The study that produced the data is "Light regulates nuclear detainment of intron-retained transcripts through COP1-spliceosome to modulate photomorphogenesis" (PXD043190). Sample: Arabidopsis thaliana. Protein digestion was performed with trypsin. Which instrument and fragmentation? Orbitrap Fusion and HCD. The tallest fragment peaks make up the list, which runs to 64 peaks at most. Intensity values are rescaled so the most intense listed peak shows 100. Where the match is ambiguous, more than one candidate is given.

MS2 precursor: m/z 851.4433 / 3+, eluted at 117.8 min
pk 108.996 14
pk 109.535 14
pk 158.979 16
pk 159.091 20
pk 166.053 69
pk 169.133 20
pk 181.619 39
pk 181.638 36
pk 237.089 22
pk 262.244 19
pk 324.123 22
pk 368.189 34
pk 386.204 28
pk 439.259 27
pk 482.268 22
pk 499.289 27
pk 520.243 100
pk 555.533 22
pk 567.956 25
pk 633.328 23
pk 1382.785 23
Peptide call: QSAVIPLLDLAQQQNGGWLPVSAM[Oxidation] (90%)
PTMs: oxidation on M24 | Formula: C113H182N30O35S | Theoretical neutral mass: 2551.3105 Da | Mass error: -0.9 ppm | Backbone bonds with an ion: 7 of 23 | Protein: NADH dehydrogenase [ubiquinone] flavoprotein 2, mitochondrial (At4g02580, O22769) | Location: 70-93 | Protein's organism: Arabidopsis thaliana | Measured neutral mass: 2551.308 Da | Residues whose order the peaks leave open: Q1-V4, P6-W18, P20-V21
Peak assignments: 159.091 [immonium W]; 166.053 [y1]; 237.089 [y2]; 324.123 [y3]; 368.189 [b4-H2O]; 386.204 [b4]; 482.268 [b5-NH3]; 499.289 [b5]; 520.243 [y5]; 633.328 [y6]